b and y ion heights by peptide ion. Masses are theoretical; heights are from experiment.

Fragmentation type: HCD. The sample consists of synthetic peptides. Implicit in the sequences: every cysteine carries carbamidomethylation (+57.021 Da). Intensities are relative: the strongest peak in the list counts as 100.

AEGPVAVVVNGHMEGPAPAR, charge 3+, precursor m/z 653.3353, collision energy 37
172.108 ... 3 (y3^2)
175.119 ... 24 (y1)
201.087 ... 39 (b2)
246.156 ... 3 (y2)
258.108 ... 14 (b3)
343.209 ... 34 (y3)
414.246 ... 4 (y4)
454.230 ... 6 (b5)
483.235 ... 31 (y9^2)
511.299 ... 22 (y5)
511.745 ... 16 (y10^2)
525.267 ... 3 (b6)
568.320 ... 100 (y6)
568.767 ... 37 (y11^2)
618.301 ... 43 (y12^2)
667.835 ... 50 (y13^2)
697.363 ... 66 (y7)
717.370 ... 22 (y14^2)
752.888 ... 36 (y15^2)
802.422 ... 8 (y16^2)
808.398 ... 4 (b17^2)
828.403 ... 86 (y8)
879.459 ... 2 (y18^2)
965.462 ... 26 (y9)
1022.484 ... 50 (y10)
1136.527 ... 79 (y11)
1235.595 ... 49 (y12)
1334.663 ... 25 (y13)
1433.732 ... 7 (y14)
1504.769 ... 4 (y15)

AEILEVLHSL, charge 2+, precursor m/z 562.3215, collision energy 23
132.102 ... 1 (y1)
201.087 ... 73 (b2)
219.134 ... 8 (y2)
314.171 ... 61 (b3)
356.193 ... 21 (y3)
405.740 ... 3 (y7^2)
427.255 ... 19 (b4)
462.282 ... 39 (y8^2)
469.277 ... 20 (y4)
496.774 ... 2 (b9^2)
526.803 ... 3 (y9^2)
556.298 ... 12 (b5)
568.345 ... 32 (y5)
655.366 ... 10 (b6)
697.388 ... 91 (y6)
768.450 ... 6 (b7)
810.472 ... 100 (y7)
905.509 ... 9 (b8)
923.556 ... 65 (y8)
992.541 ... 2 (b9)
1052.599 ... 1 (y9)

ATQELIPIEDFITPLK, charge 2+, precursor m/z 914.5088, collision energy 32
147.113 ... 2 (y1)
173.092 ... 2 (b2)
260.197 ... 1 (y2)
301.151 ... 5 (b3)
357.250 ... 12 (y3)
430.193 ... 26 (b4)
458.297 ... 14 (y4)
543.277 ... 28 (b5)
571.381 ... 3 (y5)
586.832 ... 2 (y10^2)
656.361 ... 6 (b6)
718.450 ... 6 (y6)
828.466 ... 1 (y14^2)
833.477 ... 3 (y7)
962.519 ... 3 (y8)
1075.603 ... 2 (y9)
1172.656 ... 100 (y10)
1285.740 ... 17 (y11)
1398.824 ... 5 (y12)
1527.867 ... 3 (y13)

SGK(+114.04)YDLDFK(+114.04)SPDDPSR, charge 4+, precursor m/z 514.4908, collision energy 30
145.061 ... 9 (b2)
175.119 ... 10 (y1)
180.106 ... 17 (y3^2)
237.619 ... 2 (y4^2)
262.151 ... 9 (y2)
333.148 ... 5 (b5^2)
343.659 ... 24 (y6^2)
359.204 ... 100 (y3)
387.199 ... 25 (b3)
389.690 ... 1 (b6^2)
447.204 ... 4 (b7^2)
464.225 ... 2 (y11^3)
474.231 ... 28 (y4)
508.244 ... 25 (y8^2)
550.262 ... 10 (b4)
581.778 ... 23 (y9^2)
589.258 ... 15 (y5)
639.291 ... 11 (y10^2)
665.289 ... 26 (b5)
686.310 ... 57 (y6)
695.833 ... 3 (y11^2)
773.342 ... 56 (y7)
778.373 ... 7 (b6)
893.400 ... 8 (b7)
1015.480 ... 5 (y8)
1040.468 ... 3 (b8)

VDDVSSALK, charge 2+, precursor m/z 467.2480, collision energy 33
147.113 ... 42 (y1)
215.103 ... 39 (b2)
260.197 ... 33 (y2)
330.130 ... 35 (b3)
331.234 ... 16 (y3)
418.266 ... 18 (y4)
505.298 ... 60 (y5)
604.366 ... 40 (y6)
719.393 ... 71 (y7)
834.420 ... 100 (y8)

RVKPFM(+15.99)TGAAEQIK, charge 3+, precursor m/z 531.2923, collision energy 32
147.113 ... 81 (y1)
241.166 ... 9 (b4^2)
256.177 ... 15 (b2)
260.197 ... 47 (y2)
314.700 ... 21 (b5^2)
384.272 ... 49 (b3)
388.218 ... 4 (b6^2)
388.255 ... 11 (y3)
409.224 ... 4 (y8^2)
438.742 ... 13 (b7^2)
467.252 ... 9 (b8^2)
502.771 ... 32 (b9^2)
517.298 ... 19 (y4)
538.289 ... 49 (b10^2)
588.335 ... 38 (y5)
602.811 ... 74 (b11^2)
604.803 ... 13 (y11^2)
628.393 ... 30 (b5)
659.372 ... 40 (y6)
666.840 ... 66 (b12^2)
668.850 ... 4 (y12^2)
716.394 ... 100 (y7)
723.382 ... 9 (b13^2)
775.428 ... 9 (b6)
817.441 ... 98 (y8)
933.497 ... 4 (b8)
964.477 ... 13 (y9)
1004.535 ... 6 (b9)
1075.572 ... 2 (b10)
1204.614 ... 15 (b11)
1332.673 ... 9 (b12)

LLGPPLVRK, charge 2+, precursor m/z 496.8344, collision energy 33
147.113 ... 4 (y1)
227.175 ... 14 (b2)
284.197 ... 5 (b3)
303.214 ... 3 (y2)
306.713 ... 7 (y5^2)
355.240 ... 42 (y6^2)
383.750 ... 28 (y7^2)
402.282 ... 3 (y3)
440.292 ... 10 (y8^2)
515.366 ... 5 (y4)
612.419 ... 61 (y5)
709.472 ... 18 (y6)
766.493 ... 100 (y7)
879.577 ... 11 (y8)